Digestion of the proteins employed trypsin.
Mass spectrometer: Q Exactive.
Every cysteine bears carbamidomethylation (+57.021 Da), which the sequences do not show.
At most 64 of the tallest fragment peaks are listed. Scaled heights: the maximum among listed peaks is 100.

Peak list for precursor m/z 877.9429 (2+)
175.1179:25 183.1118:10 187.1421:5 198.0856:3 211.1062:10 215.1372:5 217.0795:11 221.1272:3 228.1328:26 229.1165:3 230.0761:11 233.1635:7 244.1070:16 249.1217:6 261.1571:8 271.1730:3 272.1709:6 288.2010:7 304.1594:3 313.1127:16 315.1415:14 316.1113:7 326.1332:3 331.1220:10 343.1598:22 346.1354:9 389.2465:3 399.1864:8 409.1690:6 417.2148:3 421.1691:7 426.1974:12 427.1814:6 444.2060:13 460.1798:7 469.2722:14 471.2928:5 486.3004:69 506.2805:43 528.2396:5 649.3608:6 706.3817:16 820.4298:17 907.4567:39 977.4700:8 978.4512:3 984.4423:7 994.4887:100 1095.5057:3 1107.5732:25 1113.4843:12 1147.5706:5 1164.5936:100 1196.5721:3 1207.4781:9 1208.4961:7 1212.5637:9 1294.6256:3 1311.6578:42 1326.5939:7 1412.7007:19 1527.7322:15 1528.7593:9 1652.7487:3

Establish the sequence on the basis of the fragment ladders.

With a charge of 2+, the precursor at m/z 877.9429 amounts to 1753.871 Da as a neutral molecule.

For the y series, read from the C-terminus and start from water plus a proton (19.018):
y1 175.1179: +156.1001 = R
y2 288.2010: +113.0831 = L/I
y3 389.2465: +101.0455 = T
y4 486.3004: +97.0539 = P
y5 649.3608: +163.0604 = Y
y6 706.3817: +57.0209 = G
y7 820.4298: +114.0481 = N
y8 907.4567: +87.0269 = S
y9 994.4887: +87.0320 = S
y10 1107.5732: +113.0845 = L/I
y11 1164.5936: +57.0204 = G
y12 1311.6578: +147.0642 = F
y13 1412.7007: +101.0429 = T
y14 1527.7322: +115.0315 = D
Remaining mass between the last y ion and MH+: 227.15 = a gap that could be A + R, or K + V, or L/I + N, or Q + V

Reading the b ions from the N-terminus, with a proton (1.007) as the start:
b2 228.1328: +227.1255 = a gap that could be A + R, or L/I + N, or Q + V
b3 343.1598: +115.0270 = D
b4 444.2060: +101.0462 = T

These singly charged ions give only part of the sequence: [227.1255 Da]DTFGLSSNGYPTLR. Any L could be I.

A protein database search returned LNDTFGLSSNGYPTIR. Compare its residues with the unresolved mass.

LN accounts for the 227.1255 gap (calc. 227.127).
The whole peptide comes to 1753.864 Da, against 1753.871 measured.

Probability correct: 99%
Labelled peaks:
175.1179 → y1
288.2010 → y2
389.2465 → y3
486.3004 → y4
649.3608 → y5
706.3817 → y6
820.4298 → y7
907.4567 → y8
994.4887 → y9
1107.5732 → y10
1164.5936 → y11
1311.6578 → y12
1412.7007 → y13
1527.7322 → y14
228.1328 → b2
343.1598 → b3
444.2060 → b4
271.1730 → y2-NH3
469.2722 → y4-NH3
977.4700 → y9-NH3
1147.5706 → y11-NH3
1294.6256 → y12-NH3
211.1062 → b2-NH3
326.1332 → b3-NH3
426.1974 → b4-H2O
427.1814 → b4-NH3
187.1421 → internal TI-CO
215.1372 → internal TI
217.0795 → internal DT
221.1272 → internal TF-CO
230.0761 → internal ND
249.1217 → internal TF
313.1127 → internal NDT-H2O
331.1220 → internal NDT
346.1354 → internal SSNG
421.1691 → internal DTFG